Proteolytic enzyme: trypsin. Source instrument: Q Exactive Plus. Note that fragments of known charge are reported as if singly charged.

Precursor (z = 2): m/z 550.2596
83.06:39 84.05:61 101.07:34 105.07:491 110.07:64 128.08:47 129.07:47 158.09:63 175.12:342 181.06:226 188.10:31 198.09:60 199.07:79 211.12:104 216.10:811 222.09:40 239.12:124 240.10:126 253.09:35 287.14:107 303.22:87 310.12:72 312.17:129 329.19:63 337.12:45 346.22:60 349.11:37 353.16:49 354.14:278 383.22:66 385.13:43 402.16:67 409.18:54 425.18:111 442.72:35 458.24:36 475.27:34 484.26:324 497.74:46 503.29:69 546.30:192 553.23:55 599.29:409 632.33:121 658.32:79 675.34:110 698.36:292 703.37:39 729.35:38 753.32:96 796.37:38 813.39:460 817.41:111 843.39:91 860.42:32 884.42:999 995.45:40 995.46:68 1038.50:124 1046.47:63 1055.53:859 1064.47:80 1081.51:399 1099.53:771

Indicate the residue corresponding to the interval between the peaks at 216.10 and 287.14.
A gap of 71.04 fits alanine (A), residue mass 71.04.

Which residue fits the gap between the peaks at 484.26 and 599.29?
The spacing comes out at 115.03. That corresponds to aspartate (D), residue mass 115.03.

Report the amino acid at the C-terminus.
It is arginine (R).

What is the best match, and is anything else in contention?
SQADVDTAHR, very strong

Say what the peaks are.
84.05 Imm-Q-17; 101.07 Imm-Q; 110.07 Imm-H; 158.09 y1-17; 175.12 y1; 188.10 a2; 198.09 b2-18; 199.07 b2-17; 216.10 b2; 287.14 b3; 383.22 y3; 385.13 b4-17; 402.16 b4; 425.18 DTAH internal; 442.72 y8(2+); 484.26 y4; 497.74 y9-18(2+); 599.29 y5; 698.36 y6; 796.37 y7-17; 813.39 y7; 884.42 y8; 995.45 y9-17

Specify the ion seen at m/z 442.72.
You are looking at y8(2+) at m/z 442.72, which corresponds to the last 8 residues (ADVDTAHR), charge 2+.